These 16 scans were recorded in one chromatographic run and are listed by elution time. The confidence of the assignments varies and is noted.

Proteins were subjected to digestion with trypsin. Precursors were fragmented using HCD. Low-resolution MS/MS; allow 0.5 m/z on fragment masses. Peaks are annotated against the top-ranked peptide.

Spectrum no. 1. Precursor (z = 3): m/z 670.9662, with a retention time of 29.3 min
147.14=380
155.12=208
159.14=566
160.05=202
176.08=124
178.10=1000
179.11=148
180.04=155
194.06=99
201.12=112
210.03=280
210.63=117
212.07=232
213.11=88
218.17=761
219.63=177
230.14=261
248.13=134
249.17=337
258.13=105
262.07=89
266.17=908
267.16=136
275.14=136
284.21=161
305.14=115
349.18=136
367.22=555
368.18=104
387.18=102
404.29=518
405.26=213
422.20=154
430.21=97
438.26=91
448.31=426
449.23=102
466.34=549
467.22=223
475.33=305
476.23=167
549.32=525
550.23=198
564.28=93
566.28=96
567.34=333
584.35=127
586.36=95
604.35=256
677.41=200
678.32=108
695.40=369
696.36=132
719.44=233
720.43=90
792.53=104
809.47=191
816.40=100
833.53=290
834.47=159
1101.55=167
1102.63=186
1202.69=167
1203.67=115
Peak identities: 147.14 (y1 +K) | 218.17 (y2 +A) | 404.29 (y3 +W) | 475.33 (y4 +A) | 604.35 (y5 +E) | 719.44 (y6 +D) | 833.53 (y7 +N) | 1101.55 (y10 +N[Ammonia-loss]GN) | 1202.69 (y11 +T) | 266.17 (b2 +HQ) | 367.22 (b3 +T) | 466.34 (b4 +V) | 567.34 (b5 +T) | 284.21 (b5^2+) | 695.40 (b6 +Q) | 809.47 (b7 +N) | 586.36 (y5-18) | 816.40 (y7-17) | 248.13 (b2-18) | 249.17 (b2-17) | 349.18 (b3-18) | 448.31 (b4-18) | 549.32 (b5-18) | 677.41 (b6-18) | 438.26 (a4) | 159.14 (imm W) | 368.18 (b3 13C) | 467.22 (b4 13C) | 550.23 (b5-18 13C) | 696.36 (b6 13C) | 720.43 (y6 13C) | 834.47 (y7 13C) | 1203.67 (y11 13C)
Best hit: HQTVTQNTN[Ammonia-loss]GNNDEAWAK
Estimated confidence: 30%
Competing matches: HQTVTQNTNGN[Ammonia-loss]NDEAWAK - 30%; HQTVTQNTNGNN[Ammonia-loss]DEAWAK - 10%
These differ only in where the modification sits.

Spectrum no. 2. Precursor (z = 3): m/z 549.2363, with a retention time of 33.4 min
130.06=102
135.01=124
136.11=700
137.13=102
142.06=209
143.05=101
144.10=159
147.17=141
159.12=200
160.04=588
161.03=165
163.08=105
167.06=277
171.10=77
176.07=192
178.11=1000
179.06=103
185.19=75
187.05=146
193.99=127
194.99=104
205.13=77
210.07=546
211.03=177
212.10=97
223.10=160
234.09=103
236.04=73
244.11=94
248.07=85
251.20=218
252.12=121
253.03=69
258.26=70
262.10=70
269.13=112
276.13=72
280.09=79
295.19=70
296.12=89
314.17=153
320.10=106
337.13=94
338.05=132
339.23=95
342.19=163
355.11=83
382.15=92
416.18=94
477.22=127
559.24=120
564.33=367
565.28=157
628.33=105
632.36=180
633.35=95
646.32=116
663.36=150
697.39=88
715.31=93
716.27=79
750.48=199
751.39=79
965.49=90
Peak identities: 147.17 (y1 +K) | 276.13 (y2 +E) | 477.22 (y4 +SN) | 564.33 (y5 +S) | 663.36 (y6 +V) | 342.19 (b2 +[Carbamidomethyl]-HF) | 559.24 (b4 +GC[Carbamidomethyl]) | 280.09 (b4^2+) | 646.32 (b5 +S) | 258.26 (y2-18) | 715.31 (b6-18) | 167.06 (a1) | 314.17 (a2) | 750.48 (y7 or b13^2+) | 136.11 (imm Y) | 565.28 (y5 13C)
Best hit: [Carbamidomethyl]-HFGC[Carbamidomethyl]SSYSVSSNEK
Estimated confidence: 55%
Competing matches: H[Carbamidomethyl]FGC[Carbamidomethyl]SSYSVSSNEK - 20%
These differ only in where the modification sits.

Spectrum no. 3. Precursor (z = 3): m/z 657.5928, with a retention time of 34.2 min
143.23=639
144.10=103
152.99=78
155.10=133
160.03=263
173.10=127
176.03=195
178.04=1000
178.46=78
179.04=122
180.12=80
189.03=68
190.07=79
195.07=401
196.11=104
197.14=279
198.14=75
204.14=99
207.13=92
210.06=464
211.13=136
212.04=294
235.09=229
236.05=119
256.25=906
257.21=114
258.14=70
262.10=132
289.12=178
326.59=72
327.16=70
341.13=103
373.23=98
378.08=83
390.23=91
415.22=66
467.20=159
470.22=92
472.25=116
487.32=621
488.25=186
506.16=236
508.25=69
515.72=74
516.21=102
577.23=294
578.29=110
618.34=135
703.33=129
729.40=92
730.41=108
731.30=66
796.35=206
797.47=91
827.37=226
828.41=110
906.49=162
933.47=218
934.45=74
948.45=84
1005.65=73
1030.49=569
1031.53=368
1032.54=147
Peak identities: 390.23 (y3 +NEK) | 487.32 (y4 +P) | 618.34 (y5 +M) | 906.49 (y7 +C[Carbamidomethyl]Q) | 1005.65 (y8 +V) | 378.08 (b2 +[Carbamidomethyl]-C[Carbamidomethyl]C[Carbamidomethyl]) | 506.16 (b3 +Q) | 577.23 (b4 +A) | 373.23 (y3-17) | 470.22 (y4-17) | 729.40 (y6-17) | 190.07 (a1) | 488.25 (y4 13C) | 578.29 (b4 13C)
Best hit: [Carbamidomethyl]-C[Carbamidomethyl]C[Carbamidomethyl]QAGC[Carbamidomethyl]ATVC[Carbamidomethyl]QMPNEK
Estimated confidence: 90%
Formula: C74H123N25O28S5

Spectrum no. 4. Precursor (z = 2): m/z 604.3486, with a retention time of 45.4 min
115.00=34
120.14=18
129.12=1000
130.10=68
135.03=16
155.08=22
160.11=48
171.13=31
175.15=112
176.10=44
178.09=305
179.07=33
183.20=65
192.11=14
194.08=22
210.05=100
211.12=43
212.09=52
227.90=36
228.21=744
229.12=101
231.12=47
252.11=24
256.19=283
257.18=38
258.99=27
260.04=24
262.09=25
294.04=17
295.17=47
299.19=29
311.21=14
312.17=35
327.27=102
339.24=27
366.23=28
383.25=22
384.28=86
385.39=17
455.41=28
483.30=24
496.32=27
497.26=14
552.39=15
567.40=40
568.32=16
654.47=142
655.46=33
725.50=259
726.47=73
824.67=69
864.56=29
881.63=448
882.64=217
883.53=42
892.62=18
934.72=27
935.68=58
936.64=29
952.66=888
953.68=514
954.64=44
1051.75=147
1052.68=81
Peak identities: 175.15 (y1 +R) | 312.17 (y2 +H) | 383.25 (y3 +A) | 496.32 (y4 +L) | 567.40 (y5 +A) | 654.47 (y6 +S) | 725.50 (y7 +A) | 824.67 (y8 +V) | 881.63 (y9 +G) | 952.66 (y10 +A) | 1051.75 (y11 +V) | 256.19 (b2 +[Carbamidomethyl]-VV) | 327.27 (b3 +A) | 384.28 (b4 +G) | 483.30 (b5 +V) | 295.17 (y2-17) | 864.56 (y9-17) | 935.68 (y10-17) | 129.12 (a1) | 228.21 (a2) | 455.41 (a5) | 385.39 (b4 13C) | 568.32 (y5 13C) | 655.46 (y6 13C) | 726.47 (y7 13C) | 882.64 (y9 13C) | 936.64 (y10-17 13C) | 953.68 (y10 13C) | 1052.68 (y11 13C)
Best hit: [Carbamidomethyl]-VVAGVASALAHR
Estimated confidence: 75%

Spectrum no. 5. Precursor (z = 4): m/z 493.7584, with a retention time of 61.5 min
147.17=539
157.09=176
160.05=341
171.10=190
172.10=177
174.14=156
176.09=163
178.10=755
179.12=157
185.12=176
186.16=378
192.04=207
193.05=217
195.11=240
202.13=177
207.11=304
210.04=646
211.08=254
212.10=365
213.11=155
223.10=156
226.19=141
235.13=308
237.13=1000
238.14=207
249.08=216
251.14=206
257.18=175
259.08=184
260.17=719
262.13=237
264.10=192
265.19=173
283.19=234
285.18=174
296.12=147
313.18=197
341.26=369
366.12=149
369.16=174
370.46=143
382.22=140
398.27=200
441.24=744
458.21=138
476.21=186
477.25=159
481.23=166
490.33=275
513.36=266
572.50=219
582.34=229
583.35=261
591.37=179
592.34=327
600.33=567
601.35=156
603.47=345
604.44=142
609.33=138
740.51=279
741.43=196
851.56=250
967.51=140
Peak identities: 147.17 (y1 +K) | 260.17 (y2 +L) | 490.33 (y4 +DD) | 603.47 (y5 +L) | 740.51 (y6 +H) | 967.51 (y8 +VQ) | 186.16 (b1 +[Carbamidomethyl]-K) | 285.18 (b2 +V) | 398.27 (b3 +L) | 513.36 (b4 +D) | 600.33 (b5 +S) | 582.34 (b5-18) | 583.35 (b5-17) | 257.18 (b4^2+ or a2) | 601.35 (b5 13C) | 604.44 (y5 13C)
Best hit: [Carbamidomethyl]-KVLDSFSNGVQHLDDLK
Estimated confidence: 80%

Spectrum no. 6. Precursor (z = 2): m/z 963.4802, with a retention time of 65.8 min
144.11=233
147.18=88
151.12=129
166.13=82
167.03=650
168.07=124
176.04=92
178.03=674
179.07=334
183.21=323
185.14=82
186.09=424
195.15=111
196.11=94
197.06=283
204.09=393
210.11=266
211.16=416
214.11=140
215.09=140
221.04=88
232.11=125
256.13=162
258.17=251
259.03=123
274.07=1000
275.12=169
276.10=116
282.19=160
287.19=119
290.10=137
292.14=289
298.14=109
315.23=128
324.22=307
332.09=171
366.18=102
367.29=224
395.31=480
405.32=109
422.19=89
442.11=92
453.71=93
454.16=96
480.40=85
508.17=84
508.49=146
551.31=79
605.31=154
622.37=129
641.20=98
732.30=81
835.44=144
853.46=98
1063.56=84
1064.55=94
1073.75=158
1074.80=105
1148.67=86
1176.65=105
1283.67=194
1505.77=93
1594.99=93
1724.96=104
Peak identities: 147.18 (y1 +K) | 422.19 (y3 +FQ) | 551.31 (y4 +E) | 622.37 (y5 +A) | 1073.75 (y9) | 1594.99 (y14) | 332.09 (b2 +H[Carbamidomethyl]H) | 605.31 (b5 +GSE) | 853.46 (b7 +FT) | 1063.56 (b9 +PL) | 1176.65 (b10 +L) | 258.17 (y2-17) | 405.32 (y3-17) | 732.30 (y6-18) | 835.44 (b7-18) | 167.03 (a1) | 1074.80 (y9 13C)
Best hit: H[Carbamidomethyl]HGSEFTPLLQAEFQK
Estimated confidence: 40%
Competing matches: [Carbamidomethyl]-HHGSEFTPLLQAEFQK - 30%; HH[Carbamidomethyl]GSEFTPLLQAEFQK - 15%
These differ only in where the modification sits.

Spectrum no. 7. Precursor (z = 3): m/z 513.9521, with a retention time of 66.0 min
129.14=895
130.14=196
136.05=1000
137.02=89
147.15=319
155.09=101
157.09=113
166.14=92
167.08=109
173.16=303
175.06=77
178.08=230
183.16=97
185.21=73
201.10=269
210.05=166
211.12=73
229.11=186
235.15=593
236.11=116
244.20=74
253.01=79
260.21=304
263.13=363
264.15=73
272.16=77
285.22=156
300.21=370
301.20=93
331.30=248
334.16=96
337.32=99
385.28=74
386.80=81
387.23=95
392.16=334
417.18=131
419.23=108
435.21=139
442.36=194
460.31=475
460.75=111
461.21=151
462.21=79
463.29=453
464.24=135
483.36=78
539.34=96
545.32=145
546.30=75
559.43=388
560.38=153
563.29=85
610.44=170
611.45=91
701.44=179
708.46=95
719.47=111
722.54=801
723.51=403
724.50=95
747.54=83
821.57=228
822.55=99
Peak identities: 147.15 (y1 +K) | 260.21 (y2 +I) | 331.30 (y3 +A) | 166.14 (y3^2+) | 460.31 (y4 +E) | 559.43 (y5 +V) | 722.54 (y6 +Y) | 821.57 (y7 +V) | 157.09 (b1 +[Carbamidomethyl]-V) | 285.22 (b2 +K) | 719.47 (b6) | 442.36 (y4-18) | 701.44 (b6-18) | 129.14 (a1 or y1-18) | 136.05 (imm Y) | 560.38 (y5 13C) | 723.51 (y6 13C) | 822.55 (y7 13C)
Best hit: [Carbamidomethyl]-VKDFATVYVEAIK
Estimated confidence: 55%
Competing matches: VK[Carbamidomethyl]DFATVYVEAIK - 15%; VKD[Carbamidomethyl]FATVYVEAIK - 5%
These differ only in where the modification sits.

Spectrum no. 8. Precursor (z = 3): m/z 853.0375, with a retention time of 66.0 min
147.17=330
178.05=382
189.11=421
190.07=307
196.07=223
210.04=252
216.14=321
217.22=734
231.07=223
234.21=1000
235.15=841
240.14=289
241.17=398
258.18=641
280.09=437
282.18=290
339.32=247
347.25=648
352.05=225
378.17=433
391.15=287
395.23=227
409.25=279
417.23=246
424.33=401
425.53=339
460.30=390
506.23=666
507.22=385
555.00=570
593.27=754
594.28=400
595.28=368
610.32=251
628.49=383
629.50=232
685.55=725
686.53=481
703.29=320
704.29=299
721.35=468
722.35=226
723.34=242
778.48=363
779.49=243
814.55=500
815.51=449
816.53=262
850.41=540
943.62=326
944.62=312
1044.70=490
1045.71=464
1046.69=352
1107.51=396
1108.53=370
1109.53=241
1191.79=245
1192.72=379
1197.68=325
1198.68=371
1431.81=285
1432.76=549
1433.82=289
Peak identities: 147.17 (y1 +K) | 234.21 (y2 +S) | 347.25 (y3 +I) | 460.30 (y4 +L) | 231.07 (y4^2+) | 628.49 (y6 +PA) | 685.55 (y7 +G) | 814.55 (y8 +E) | 943.62 (y9 +E) | 1044.70 (y10 +T) | 1191.79 (y11 +F) | 378.17 (b2 +[Carbamidomethyl]-C[Carbamidomethyl]C[Carbamidomethyl]) | 506.23 (b3 +Q) | 593.27 (b4 +S) | 721.35 (b5 +Q) | 850.41 (b6 +E) | 1107.51 (b8 +QE) | 703.29 (b5-18) | 722.35 (b5 13C)
Best hit: [Carbamidomethyl]-C[Carbamidomethyl]C[Carbamidomethyl]QSQEQEVC[Carbamidomethyl]FTEEGPALISK
Estimated confidence: 75%

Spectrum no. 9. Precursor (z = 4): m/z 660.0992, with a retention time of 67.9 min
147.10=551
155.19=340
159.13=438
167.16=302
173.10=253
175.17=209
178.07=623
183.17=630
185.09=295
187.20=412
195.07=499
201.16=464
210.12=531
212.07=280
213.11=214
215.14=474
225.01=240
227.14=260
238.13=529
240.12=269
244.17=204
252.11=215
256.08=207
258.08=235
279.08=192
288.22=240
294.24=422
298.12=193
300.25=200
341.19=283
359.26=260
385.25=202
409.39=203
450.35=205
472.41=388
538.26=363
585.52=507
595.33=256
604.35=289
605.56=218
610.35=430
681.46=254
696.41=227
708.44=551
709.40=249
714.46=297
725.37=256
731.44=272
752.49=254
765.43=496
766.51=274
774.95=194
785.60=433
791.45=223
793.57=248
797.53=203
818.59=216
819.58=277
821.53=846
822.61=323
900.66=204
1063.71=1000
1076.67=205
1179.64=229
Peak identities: none
Best hit: no reliable match

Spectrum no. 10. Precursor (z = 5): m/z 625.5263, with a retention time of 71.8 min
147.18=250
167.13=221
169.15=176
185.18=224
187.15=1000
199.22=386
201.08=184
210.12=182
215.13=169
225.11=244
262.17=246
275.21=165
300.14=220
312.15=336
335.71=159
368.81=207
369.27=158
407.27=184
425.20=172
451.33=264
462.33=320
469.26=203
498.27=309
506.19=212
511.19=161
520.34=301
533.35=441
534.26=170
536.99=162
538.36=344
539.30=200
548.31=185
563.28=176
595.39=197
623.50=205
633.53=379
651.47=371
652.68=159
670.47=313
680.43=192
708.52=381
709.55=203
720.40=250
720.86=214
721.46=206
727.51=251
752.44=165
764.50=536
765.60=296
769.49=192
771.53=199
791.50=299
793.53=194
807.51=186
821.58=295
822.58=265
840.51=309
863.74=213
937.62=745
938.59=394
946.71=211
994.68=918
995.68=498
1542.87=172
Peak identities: none
Best hit: no peptide assigned

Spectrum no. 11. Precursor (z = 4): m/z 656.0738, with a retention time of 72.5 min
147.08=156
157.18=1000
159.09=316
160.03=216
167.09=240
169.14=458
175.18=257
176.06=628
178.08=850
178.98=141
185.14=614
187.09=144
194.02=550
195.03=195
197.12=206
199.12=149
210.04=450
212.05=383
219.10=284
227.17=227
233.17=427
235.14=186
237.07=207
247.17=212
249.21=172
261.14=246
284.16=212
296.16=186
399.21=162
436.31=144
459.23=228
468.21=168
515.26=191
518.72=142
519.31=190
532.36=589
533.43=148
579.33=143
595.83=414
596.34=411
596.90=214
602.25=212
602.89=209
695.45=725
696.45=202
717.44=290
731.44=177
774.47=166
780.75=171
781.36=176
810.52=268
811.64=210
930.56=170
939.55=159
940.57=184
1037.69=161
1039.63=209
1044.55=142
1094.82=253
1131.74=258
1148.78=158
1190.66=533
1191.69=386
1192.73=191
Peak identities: 175.18 (y1 +R) | 532.36 (y4 +PLF) | 695.45 (y5 +Y) | 810.52 (y6 +D) | 939.55 (y7 +E) | 1190.66 (y10 +PGP) | 595.83 (y10^2+) | 1039.63 (y17^2+) | 185.14 (b2 +SP) | 284.16 (b3 +V) | 167.09 (b2-18) | 157.18 (a2 or y1-18) | 533.43 (y4 13C) | 696.45 (y5 13C) | 1191.69 (y10 13C)
Best hit: SPVFLYEDH[Carbamidomethyl]TGKPGPEDYPLFR
Estimated confidence: 45%
Competing matches: SPVFLYE[Carbamidomethyl]DHTGKPGPEDYPLFR - 15%; SPVFLYED[Carbamidomethyl]HTGKPGPEDYPLFR - 10%; SPVFLYEDHTGK[Carbamidomethyl]PGPEDYPLFR - 5%
These differ only in where the modification sits.

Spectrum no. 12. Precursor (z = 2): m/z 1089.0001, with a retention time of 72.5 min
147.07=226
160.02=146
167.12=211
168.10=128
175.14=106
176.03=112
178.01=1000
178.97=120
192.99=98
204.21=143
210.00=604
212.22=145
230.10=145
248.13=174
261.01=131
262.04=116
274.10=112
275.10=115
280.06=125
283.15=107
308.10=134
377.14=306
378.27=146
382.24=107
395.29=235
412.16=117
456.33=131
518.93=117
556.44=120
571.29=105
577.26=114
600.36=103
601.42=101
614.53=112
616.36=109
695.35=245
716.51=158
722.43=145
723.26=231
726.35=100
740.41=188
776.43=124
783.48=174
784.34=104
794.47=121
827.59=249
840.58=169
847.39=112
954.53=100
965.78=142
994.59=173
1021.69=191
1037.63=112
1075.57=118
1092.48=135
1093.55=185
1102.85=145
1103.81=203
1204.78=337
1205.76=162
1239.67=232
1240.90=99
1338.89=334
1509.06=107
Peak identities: 147.07 (y1 +K) | 556.44 (y4 +YFV) | 827.59 (y7 +GTL) | 1021.69 (y8 +H[Carbamidomethyl]) | 1239.67 (y10 +MS) | 1338.89 (y11 +V) | 1509.06 (y13 +AV) | 965.78 (y16^2+ +FC[Carbamidomethyl]N) | 248.13 (b2 +C[Carbamidomethyl]S) | 395.29 (b3 +F) | 740.41 (b6 +C[Carbamidomethyl]NA) | 230.10 (b2-18) | 377.14 (b3-18) | 722.43 (b6-18) | 723.26 (b6-17)
Best hit: C[Carbamidomethyl]SFC[Carbamidomethyl]NAVVMSH[Carbamidomethyl]GTLYFVK
Estimated confidence: 65%

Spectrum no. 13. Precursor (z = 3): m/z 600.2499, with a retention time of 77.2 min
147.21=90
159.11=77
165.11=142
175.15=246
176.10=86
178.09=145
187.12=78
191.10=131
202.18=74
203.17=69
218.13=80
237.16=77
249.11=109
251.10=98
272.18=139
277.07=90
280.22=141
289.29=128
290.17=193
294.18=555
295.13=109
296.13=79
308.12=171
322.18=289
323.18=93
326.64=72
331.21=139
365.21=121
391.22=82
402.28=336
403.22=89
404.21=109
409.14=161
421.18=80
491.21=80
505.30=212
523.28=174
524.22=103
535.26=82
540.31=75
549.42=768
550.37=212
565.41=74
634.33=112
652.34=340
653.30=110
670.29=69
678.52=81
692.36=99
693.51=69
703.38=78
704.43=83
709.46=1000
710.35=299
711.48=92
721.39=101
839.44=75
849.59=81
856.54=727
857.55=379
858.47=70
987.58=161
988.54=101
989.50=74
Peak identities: 175.15 (y1 +R) | 289.29 (y2 +N) | 402.28 (y3 +L) | 549.42 (y4 +F) | 709.46 (y5 +C[Carbamidomethyl]) | 856.54 (y6 +F) | 987.58 (y7 +M) | 159.11 (b1 +[Carbamidomethyl]-T) | 322.18 (b2 +Y) | 409.14 (b3 +S) | 523.28 (b4 +N) | 652.34 (b5 +E) | 272.18 (y2-17) | 692.36 (y5-17) | 839.44 (y6-17) | 565.41 (y8-18^2+) | 391.22 (b3-18) | 505.30 (b4-18) | 634.33 (b5-18) | 294.18 (a2) | 403.22 (y3 13C) | 550.37 (y4 13C) | 653.30 (b5 13C) | 710.35 (y5 13C) | 857.55 (y6 13C) | 988.54 (y7 13C)
Best hit: [Carbamidomethyl]-TYSNEC[Carbamidomethyl]MFC[Carbamidomethyl]FLNR
Estimated confidence: 75%

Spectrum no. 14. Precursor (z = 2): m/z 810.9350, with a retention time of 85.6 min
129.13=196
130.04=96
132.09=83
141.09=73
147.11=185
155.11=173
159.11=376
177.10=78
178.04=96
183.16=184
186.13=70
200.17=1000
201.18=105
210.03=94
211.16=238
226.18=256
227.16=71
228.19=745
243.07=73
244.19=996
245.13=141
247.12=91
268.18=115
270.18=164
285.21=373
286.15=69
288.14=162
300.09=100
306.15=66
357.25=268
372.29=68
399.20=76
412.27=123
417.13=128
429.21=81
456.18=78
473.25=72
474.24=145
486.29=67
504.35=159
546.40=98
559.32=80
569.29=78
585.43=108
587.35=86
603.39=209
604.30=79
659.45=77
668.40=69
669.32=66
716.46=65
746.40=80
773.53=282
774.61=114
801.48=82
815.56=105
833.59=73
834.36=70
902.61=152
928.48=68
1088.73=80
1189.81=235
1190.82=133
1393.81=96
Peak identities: 147.11 (y1 +K) | 244.19 (y2 +P) | 357.25 (y3 +L) | 504.35 (y4 +F) | 603.39 (y5 +V) | 716.46 (y6 +I) | 773.53 (y7 +G) | 902.61 (y8 +E) | 1088.73 (y9 +E[Carbamidomethyl]) | 1189.81 (y10 +T) | 1393.81 (y12 +GF) | 228.19 (b2 +NL) | 285.21 (b3 +G) | 129.13 (y1-18) | 226.18 (y2-18) | 486.29 (y4-18) | 585.43 (y5-18) | 210.03 (b2-18) | 211.16 (b2-17) | 268.18 (b3-17) | 200.17 (a2) | 604.30 (y5 13C) | 774.61 (y7 13C) | 1190.82 (y10 13C)
Best hit: NLGFTE[Carbamidomethyl]EGIVFLPK
Estimated confidence: 70%

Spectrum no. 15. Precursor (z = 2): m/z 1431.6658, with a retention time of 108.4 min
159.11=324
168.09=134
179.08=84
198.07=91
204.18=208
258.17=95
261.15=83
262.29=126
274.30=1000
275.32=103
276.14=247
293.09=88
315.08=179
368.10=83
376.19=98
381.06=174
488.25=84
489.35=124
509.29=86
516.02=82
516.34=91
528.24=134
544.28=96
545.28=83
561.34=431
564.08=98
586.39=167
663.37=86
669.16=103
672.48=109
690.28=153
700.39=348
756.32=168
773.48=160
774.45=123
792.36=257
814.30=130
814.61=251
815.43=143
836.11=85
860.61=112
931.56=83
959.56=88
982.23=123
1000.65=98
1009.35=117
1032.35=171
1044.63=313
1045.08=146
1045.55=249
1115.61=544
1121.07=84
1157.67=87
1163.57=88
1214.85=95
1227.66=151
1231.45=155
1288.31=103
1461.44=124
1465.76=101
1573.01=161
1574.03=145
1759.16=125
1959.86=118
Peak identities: 262.29 (y2 +SR) | 488.25 (y4 +LI) | 700.39 (y6 +PD) | 814.61 (y7 +N) | 1044.63 (y9 +TE) | 1115.61 (y10 +A) | 1214.85 (y11 +V) | 1573.01 (y14 +TEQ) | 1759.16 (y15 +W) | 261.15 (b2 +YN[Ammonia-loss]) | 561.34 (b4 +NW) | 690.28 (b5 +E) | 586.39 (y5-17) | 544.28 (b4-17) | 773.48 (b6-18) | 159.11 (imm W) | 815.43 (y7 13C) | 1574.03 (y14 13C)
Best hit: YN[Ammonia-loss]NWETIEAWTEQVATENPDLISR
Estimated confidence: 50%
Competing matches: YNN[Ammonia-loss]WETIEAWTEQVATENPDLISR - 25%
These differ only in where the modification sits.

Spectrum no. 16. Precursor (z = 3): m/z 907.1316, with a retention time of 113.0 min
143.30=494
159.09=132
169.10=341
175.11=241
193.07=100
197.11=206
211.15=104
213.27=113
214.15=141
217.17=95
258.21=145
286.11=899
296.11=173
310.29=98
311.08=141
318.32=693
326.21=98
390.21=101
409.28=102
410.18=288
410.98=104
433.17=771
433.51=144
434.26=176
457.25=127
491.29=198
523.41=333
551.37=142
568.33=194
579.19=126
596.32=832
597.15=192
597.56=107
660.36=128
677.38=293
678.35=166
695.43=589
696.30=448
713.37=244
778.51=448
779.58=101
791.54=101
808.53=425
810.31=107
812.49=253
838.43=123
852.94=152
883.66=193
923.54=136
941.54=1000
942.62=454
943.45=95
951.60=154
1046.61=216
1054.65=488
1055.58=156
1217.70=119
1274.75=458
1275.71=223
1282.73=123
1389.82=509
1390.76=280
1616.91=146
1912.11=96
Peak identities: 175.11 (y1 +R) | 390.21 (y3 +TN) | 491.29 (y4 +T) | 677.38 (y5 +W) | 778.51 (y6 +T) | 941.54 (y7 +Y) | 1054.65 (y8 +I) | 1274.75 (y10 +GY) | 1389.82 (y11 +D) | 1616.91 (y13 +NI) | 1912.11 (y16 +PVV) | 286.11 (b2 +[Carbamidomethyl]-LD) | 433.17 (b3 +F) | 217.17 (b3^2+) | 596.32 (b4 +Y) | 808.53 (b6 +VL) | 660.36 (y5-17) | 923.54 (y7-18) | 143.30 (a1) | 258.21 (a2) | 568.33 (a4) | 695.43 (b5 or y11^2+) | 1217.70 (y9 or b10) | 159.09 (imm W) | 597.15 (b4 13C) | 678.35 (y5 13C) | 779.58 (y6 13C) | 942.62 (y7 13C) | 1055.58 (y8 13C) | 1275.71 (y10 13C) | 1390.76 (y11 13C)
Best hit: [Carbamidomethyl]-LDFYVLPVVNIDGYIYTWTTNR
Estimated confidence: 65%
Competing matches: LD[Carbamidomethyl]FYVLPVVNIDGYIYTWTTNR - 10%
These differ only in where the modification sits.